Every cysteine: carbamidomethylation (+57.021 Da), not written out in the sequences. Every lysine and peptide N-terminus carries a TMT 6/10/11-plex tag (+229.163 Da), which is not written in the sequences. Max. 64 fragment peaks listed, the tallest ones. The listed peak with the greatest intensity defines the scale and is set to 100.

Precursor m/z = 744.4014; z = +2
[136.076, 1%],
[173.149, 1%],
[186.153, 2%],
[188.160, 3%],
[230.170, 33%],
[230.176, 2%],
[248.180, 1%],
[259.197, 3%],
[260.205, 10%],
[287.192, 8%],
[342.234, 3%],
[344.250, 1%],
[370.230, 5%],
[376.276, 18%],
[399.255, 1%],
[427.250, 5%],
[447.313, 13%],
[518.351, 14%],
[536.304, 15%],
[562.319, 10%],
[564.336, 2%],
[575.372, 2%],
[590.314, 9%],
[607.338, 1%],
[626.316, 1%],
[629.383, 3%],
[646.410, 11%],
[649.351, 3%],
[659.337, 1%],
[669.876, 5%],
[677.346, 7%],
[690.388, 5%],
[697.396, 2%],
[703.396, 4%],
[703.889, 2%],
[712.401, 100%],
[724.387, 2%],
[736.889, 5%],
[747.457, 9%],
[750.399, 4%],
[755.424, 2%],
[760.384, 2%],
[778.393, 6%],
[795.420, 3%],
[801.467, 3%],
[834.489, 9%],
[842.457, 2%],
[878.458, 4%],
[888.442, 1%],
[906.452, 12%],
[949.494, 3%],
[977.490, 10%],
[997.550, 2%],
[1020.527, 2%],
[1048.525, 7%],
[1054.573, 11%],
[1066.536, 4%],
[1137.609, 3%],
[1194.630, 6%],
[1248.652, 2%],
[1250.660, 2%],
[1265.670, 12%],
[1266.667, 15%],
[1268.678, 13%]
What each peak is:
  376.28 y1 +K
  447.31 y2 +A
  518.35 y3 +A
  646.41 y4 +Q
  747.46 y5 +T
  834.49 y6 +S
  997.55 y7 +Y
  1054.57 y8 +G
  287.19 b1 +G
  629.38 y4-17
  1137.61 y9-64
  370.23 b2-64
  427.25 b3-64
  590.31 b4-64
  677.35 b5-64
  778.39 b6-64
  906.45 b7-64
  977.49 b8-64
  1048.53 b9-64
  259.20 a1
  712.40 p-64^2
  136.08 Imm-Y
  230.17 tag ion
Top candidate: GM(ox)GYSTQAAK 99%
Modified residues: oxidation on M2
Chemical formula: C58[13C]8H108N14[15N]2O20S
Error: +1.8 ppm
Intensity explained: 64%
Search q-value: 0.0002
From protein: Negative regulator of ubiquitin-like proteins 1 (Nub1, A0ABK0LZ87)
Protein positions: 447-456
Taxon: Rattus norvegicus

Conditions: Sample origin: Rattus norvegicus. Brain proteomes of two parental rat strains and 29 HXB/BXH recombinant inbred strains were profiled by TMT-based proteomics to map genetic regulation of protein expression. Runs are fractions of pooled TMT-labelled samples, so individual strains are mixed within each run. Recorded for this sample: material: whole brain. Protease for the digest: trypsin. Precursors were fragmented using HCD; instrument: Orbitrap Fusion.